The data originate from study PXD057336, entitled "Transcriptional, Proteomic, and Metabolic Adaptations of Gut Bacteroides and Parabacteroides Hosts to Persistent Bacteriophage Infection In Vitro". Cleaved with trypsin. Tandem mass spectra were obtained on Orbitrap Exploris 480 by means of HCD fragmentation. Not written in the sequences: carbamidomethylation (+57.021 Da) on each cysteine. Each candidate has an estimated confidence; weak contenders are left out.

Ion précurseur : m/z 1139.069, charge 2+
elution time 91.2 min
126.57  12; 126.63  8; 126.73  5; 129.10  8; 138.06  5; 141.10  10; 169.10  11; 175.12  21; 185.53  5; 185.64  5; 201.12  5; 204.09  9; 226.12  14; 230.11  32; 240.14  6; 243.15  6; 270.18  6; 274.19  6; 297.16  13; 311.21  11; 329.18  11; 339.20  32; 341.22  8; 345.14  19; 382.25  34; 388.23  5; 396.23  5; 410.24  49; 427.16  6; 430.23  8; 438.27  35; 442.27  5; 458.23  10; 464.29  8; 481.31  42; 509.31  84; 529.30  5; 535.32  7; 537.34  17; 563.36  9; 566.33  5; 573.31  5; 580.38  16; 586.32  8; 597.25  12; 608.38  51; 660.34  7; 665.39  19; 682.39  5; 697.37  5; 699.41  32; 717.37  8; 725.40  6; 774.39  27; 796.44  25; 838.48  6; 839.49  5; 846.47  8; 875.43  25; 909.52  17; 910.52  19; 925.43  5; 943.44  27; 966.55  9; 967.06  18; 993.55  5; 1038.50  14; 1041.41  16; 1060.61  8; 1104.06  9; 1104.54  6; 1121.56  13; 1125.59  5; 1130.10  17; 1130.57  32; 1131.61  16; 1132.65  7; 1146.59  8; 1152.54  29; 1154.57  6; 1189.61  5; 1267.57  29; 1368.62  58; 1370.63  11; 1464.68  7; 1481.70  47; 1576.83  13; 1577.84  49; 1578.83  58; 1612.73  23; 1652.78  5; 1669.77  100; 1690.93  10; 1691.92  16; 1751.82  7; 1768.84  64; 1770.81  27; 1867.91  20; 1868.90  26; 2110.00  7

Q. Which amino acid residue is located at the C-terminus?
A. The residue is arginine (R).

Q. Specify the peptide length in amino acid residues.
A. 23 amino acid residues.

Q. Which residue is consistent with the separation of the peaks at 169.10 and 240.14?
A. Here the gap is 71.04, a match for alanine (A) with its residue mass of 71.04.

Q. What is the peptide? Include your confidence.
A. APAGLVVGMLTDNYTGGSANNVR
Confidence: secure, 99%

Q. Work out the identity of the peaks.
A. a2 141.10; b2 169.10; y1 175.12; int PAG 226.12; b3 240.14; int GLV 270.18; y2 274.19; b4 297.16; int PAGL 339.20; int AGLV 341.22; a5 382.25; y3 388.23; b5 410.24; int PAGLV 438.27; a6 481.31; b6 509.31; int PAGLVV 537.34; y5 573.31; a7 580.38; b7 608.38; y6 660.34; b8 665.39; y7 717.37; y8 774.39; b9 796.44; y9 875.43; b10 909.52; b10 isotope 910.52; y18-H2O^2 925.43; y10 1038.50; b12 1125.59; parent-NH3^2 1130.57; y11 1152.54; y12 1267.57; y13 1368.62; y14-NH3 1464.68; y14 1481.70; y15 1612.73; y16 1669.77; y17-NH3 1751.82; y17 1768.84; y18 1867.91; y18 isotope 1868.90